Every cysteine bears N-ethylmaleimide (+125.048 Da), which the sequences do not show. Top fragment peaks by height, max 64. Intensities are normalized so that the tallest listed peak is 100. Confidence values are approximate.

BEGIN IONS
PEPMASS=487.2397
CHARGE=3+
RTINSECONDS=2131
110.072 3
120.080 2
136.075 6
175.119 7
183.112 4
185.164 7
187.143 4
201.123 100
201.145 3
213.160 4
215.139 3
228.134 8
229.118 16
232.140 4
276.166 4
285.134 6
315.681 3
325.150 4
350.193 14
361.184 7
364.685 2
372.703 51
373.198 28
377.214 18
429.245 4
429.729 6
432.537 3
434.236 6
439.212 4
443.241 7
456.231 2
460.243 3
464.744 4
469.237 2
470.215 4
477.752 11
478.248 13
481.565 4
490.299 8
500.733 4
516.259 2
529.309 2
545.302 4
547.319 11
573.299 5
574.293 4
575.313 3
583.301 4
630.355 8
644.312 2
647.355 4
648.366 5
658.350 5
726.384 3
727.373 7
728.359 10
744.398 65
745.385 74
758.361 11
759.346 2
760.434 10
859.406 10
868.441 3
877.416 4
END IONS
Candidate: not identified
Precursor neutral mass: 1458.697 Da

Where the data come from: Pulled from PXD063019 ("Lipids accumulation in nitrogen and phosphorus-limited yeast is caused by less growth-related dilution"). The study's record names Yarrowia lipolytica and Rhodotorula toruloides. Experimental condition: strain: IFO0880; material: cells; method: label-free data-dependent acquisition, Orbitrap Fusion Lumos. Proteolytic enzyme: trypsin. The fragmentation method was HCD.